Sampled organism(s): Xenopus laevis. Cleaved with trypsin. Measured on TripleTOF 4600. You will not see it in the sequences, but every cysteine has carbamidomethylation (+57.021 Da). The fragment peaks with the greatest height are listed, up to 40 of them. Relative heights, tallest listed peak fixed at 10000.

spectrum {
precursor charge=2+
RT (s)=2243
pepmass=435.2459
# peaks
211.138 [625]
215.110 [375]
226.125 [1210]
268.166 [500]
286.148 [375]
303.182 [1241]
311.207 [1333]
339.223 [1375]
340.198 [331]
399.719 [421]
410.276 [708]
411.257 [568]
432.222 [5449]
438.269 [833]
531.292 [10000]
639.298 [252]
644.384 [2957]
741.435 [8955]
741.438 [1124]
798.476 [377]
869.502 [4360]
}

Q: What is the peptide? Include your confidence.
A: AGPLVEAGR
Posterior probability: 99%
Lower-ranked matches: -

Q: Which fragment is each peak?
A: y2-NH3 215.11 | int GPL 268.17 | y3-NH3 286.15 | y3 303.18 | y8^2 399.72 | a5 410.28 | y4 432.22 | b5 438.27 | y5 531.29 | y6 644.38 | y7 741.44

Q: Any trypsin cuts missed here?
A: Missed cleavages: none.

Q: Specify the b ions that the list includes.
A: b5.